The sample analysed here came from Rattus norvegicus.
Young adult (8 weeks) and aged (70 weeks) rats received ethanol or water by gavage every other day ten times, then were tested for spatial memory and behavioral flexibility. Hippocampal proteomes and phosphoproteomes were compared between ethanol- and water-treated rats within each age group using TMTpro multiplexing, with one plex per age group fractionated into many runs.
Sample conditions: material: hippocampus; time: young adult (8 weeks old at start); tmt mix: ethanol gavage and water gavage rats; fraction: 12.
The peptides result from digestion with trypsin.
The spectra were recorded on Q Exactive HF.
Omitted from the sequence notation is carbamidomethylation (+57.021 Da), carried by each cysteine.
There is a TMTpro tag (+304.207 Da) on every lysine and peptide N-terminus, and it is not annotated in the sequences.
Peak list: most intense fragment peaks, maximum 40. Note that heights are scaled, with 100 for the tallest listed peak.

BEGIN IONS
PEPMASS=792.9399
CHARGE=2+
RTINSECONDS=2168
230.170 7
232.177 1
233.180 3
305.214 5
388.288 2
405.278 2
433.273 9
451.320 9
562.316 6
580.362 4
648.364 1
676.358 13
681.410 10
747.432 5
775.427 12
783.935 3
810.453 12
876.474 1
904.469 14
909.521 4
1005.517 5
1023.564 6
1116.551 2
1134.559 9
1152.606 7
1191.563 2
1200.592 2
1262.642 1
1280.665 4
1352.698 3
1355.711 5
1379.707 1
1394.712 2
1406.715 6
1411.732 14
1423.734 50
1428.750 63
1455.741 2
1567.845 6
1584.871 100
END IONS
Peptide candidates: {"QENVETEK": 0.99}
Formula: C55[13C]14H115N13[15N]4O24
Monoisotopic mass: 1583.8652 Da
Precursor mass error: +0.0 ppm
Share of listed intensity explained: 58%
Bonds covered: 7 of 7
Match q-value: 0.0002
From protein: Kinesin heavy chain isoform 5C (Kif5c, P56536)
Residues: 215-222
Matched peaks: 451.320: y1 +K, 580.362: y2 +E, 681.410: y3 +T, 810.453: y4 +E, 909.521: y5 +V, 1023.564: y6 +N, 1152.606: y7 +E, 433.273: b1 +Q, 562.316: b2 +E, 676.358: b3 +N, 775.427: b4 +V, 904.469: b5 +E, 1005.517: b6 +T, 1134.559: b7 +E, 1116.551: b7-H2O, 405.278: a1, 648.364: a3, 747.432: a4, 876.474: a5, 783.935: prec-H2O 2+, 1584.871: prec, 305.214: cleaved tag